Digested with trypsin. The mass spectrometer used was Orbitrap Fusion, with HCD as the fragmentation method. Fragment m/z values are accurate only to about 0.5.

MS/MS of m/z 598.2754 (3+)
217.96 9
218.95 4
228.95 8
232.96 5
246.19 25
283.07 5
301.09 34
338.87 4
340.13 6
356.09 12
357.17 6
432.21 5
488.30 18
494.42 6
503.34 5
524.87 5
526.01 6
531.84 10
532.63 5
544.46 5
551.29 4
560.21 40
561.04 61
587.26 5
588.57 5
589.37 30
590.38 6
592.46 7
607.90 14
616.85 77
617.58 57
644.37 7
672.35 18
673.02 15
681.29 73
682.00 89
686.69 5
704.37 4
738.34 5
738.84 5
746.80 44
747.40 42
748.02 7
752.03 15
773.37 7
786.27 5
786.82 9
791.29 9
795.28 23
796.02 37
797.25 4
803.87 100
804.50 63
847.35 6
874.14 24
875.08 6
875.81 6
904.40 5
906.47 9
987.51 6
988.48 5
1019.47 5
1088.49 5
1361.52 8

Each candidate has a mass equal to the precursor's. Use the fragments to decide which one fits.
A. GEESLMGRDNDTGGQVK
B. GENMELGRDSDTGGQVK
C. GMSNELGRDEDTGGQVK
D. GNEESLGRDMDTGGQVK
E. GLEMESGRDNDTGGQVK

The answer is B.

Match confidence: 0.99
Identified fragments: 246.19 -> y(2); 283.07 -> b(3)-H2O; 301.09 -> b(3); 432.21 -> b(4); 488.30 -> y(5); 531.84 -> y(10)++; 551.29 -> y(11)-H2O++; 560.21 -> y(11)++; 589.37 -> y(6); 590.38 -> y(6) isotope; 607.90 -> y(12)-H2O++; 616.85 -> y(12)++; 644.37 -> b(12)-H2O++; 672.35 -> y(13)-H2O++; 673.02 -> b(13)-H2O++ or y(13)-NH3++; 681.29 -> y(13)++; 682.00 -> b(13)++; 704.37 -> y(7); 746.80 -> y(14)++; 773.37 -> y(8)-H2O; 791.29 -> y(8); 795.28 -> y(15)-NH3++ or y(15)-H2O++; 803.87 -> y(15)++; 906.47 -> y(9)